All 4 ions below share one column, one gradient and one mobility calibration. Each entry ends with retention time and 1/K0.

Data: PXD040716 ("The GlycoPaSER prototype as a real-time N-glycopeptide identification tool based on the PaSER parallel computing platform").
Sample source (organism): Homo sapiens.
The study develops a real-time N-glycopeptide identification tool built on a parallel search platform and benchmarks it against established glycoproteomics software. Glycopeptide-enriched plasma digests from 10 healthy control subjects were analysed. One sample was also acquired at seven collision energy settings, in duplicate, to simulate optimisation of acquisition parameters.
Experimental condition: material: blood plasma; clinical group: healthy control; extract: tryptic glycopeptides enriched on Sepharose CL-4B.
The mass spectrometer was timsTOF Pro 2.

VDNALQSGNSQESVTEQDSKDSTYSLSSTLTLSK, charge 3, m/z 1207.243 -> 1/K0 1.233, RT 10.2 min
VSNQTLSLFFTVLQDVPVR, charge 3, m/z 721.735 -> 1/K0 1.034, RT 16.6 min
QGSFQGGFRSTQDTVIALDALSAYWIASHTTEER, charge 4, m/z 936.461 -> 1/K0 1.238, RT 15.0 min
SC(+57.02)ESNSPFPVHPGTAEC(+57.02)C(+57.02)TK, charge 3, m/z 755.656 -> 1/K0 0.939, RT 8.2 min